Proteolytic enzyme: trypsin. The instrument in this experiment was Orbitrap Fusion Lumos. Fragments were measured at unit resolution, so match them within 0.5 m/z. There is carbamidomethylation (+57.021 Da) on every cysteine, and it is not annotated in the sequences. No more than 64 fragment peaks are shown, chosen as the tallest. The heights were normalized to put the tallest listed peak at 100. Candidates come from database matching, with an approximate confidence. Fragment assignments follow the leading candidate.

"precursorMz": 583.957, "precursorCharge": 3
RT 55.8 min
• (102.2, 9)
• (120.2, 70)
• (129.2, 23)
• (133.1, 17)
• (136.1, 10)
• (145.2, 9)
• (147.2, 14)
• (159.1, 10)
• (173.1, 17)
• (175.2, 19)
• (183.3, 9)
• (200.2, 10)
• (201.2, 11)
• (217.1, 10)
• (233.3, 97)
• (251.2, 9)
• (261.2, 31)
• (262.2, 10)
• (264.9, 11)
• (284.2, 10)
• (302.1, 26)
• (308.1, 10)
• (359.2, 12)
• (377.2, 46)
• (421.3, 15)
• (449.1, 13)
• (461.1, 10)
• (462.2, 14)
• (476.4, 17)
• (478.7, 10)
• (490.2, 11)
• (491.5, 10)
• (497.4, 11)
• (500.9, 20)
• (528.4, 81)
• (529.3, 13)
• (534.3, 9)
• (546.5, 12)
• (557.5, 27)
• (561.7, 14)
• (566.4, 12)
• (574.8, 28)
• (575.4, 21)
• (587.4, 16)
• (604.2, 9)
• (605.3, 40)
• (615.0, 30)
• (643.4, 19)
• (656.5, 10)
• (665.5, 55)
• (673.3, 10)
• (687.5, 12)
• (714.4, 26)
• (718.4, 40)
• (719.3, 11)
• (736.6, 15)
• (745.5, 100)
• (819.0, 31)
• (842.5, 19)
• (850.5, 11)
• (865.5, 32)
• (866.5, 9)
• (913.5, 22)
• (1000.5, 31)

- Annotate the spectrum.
  y1 +R 175.2
y4 +PQK 528.4
y4 2+ 264.9
y5 +D 643.4
y6 +A 714.4
y7 +Q 842.5
y8 +A 913.5
y9 +S 1000.5
y9 2+ 500.9
y10 2+ +L 557.5
y11 2+ +D 615.0
y12 2+ +T 665.5
y13 2+ +C 745.5
y14 2+ +F 819.0
b2 +LF 261.2
a2 233.3
immonium F 120.2
y4 isotope 529.3

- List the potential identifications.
  LFCTDLSAQADPQKR
Match probability: 99%
Runners-up: nothing close

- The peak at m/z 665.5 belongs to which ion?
  m/z: 665.5 | Ion: y12 2+ | Description: the last 12 residues (TDLSAQADPQKR), charge 2+

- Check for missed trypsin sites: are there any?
  Missed cleavages: 1; C-terminal to K14.

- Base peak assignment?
  The signal at m/z 745.5 is annotated y13 2+: the last 13 residues (CTDLSAQADPQKR), charge 2+.

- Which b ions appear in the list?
  b2.